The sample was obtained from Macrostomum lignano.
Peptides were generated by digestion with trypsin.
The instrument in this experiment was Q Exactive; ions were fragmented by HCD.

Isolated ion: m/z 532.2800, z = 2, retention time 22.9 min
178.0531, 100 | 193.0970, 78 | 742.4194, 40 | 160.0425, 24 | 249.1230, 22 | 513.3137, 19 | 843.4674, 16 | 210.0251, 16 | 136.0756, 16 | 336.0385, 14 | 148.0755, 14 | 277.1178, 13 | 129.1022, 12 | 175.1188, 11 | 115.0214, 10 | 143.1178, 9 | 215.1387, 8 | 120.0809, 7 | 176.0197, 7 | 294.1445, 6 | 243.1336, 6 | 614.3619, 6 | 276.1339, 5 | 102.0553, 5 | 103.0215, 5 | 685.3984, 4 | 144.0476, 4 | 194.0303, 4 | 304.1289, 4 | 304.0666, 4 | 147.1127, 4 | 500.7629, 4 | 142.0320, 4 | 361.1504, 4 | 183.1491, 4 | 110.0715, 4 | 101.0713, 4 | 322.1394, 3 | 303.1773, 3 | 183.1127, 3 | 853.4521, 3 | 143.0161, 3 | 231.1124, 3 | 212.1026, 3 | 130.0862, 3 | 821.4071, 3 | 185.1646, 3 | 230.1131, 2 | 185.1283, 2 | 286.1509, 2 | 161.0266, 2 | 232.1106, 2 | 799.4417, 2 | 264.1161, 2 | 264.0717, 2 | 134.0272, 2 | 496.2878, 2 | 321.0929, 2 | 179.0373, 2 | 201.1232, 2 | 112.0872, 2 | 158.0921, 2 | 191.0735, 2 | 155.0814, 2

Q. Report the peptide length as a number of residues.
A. It has 10 residues.

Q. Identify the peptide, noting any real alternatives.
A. (cam)-YTGATPIAGR - high

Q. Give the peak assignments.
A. 193.0970 is a(1), 742.4194 is y(8), 513.3137 is y(5), 843.4674 is y(9), 136.0756 is Y immonium, 175.1188 is y(1), 294.1445 is a(2), 614.3619 is y(6), 685.3984 is y(7), 304.1289 is b(2)-H2O, 361.1504 is b(3)-H2O, 322.1394 is b(2), 303.1773 is y(3), 212.1026 is int(TGA-H2O), 230.1131 is int(TGA), 286.1509 is y(3)-NH3, 496.2878 is y(5)-NH3, 112.0872 is R-NH3 immonium, 158.0921 is y(1)-NH3

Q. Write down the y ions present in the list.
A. y1, y3, y5, y6, y7, y8 and y9.